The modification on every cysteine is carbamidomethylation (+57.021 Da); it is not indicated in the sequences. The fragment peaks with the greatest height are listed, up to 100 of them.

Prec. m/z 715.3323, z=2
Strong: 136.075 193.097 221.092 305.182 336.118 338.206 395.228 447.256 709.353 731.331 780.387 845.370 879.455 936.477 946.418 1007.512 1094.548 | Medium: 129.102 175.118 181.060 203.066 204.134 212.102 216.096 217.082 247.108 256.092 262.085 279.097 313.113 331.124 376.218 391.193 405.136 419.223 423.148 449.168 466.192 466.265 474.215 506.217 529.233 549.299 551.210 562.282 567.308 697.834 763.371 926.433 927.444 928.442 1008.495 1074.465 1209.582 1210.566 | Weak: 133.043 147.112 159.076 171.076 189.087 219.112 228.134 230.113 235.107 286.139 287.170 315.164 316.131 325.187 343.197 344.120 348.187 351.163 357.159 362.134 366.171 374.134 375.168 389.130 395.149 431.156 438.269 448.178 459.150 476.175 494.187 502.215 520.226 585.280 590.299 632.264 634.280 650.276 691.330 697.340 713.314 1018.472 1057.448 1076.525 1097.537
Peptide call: GYDSAGVAFDAATGK [99%]
PTMs: none
Theoretical neutral mass: 1428.6521 Da
Precursor mass error: -1.5 ppm
Share of listed intensity explained: 58%
Species: Nezara viridula
Precursor neutral mass: 1428.650 Da
Stretches of unproven order: G1-Y2
Fragment matches: 780.387 = y8+ | 936.477 = y10+ | 193.097 = a2+ | 221.092 = b2+ | 136.075 = imm(Y) | 709.353 = y7+ | 336.118 = b3+ | 1007.512 = y11+ | 305.182 = y3+ | 447.256 = y5+ | 879.455 = y9+ | 1094.548 = y12+ | 562.282 = y6+ | 1209.582 = y13+ | 376.218 = y4+ | 331.124 = int(DSAG) | 204.134 = y2+ | 129.102 = y1-H2O+ | 423.148 = b4+ | 203.066 = int(DS) | 279.097 = int(YD) | 212.102 = int(ATG-H2O) | 216.096 = int(SAG) | 551.210 = b6+ | 466.192 = a5+ | 405.136 = b4-H2O+ | 476.175 = b5-H2O+ | 147.112 = y1+ | 494.187 = b5+ | 287.170 = y3-H2O+ | 219.112 = int(AF) | 230.113 = int(ATG) | 650.276 = b7+ | 228.134 = int(AGV) | 632.264 = b7-H2O+ | 1076.525 = y12-H2O+ | 159.076 = int(SA) | 315.164 = int(SAGV)

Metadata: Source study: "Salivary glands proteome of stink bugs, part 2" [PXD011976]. Sample species: Nezara viridula. The sample: material: salivary glands; sex and stage: mature female; extract: soluble protein extract, trypsin digest. enzyme=trypsin. Instrument = Q Exactive Plus.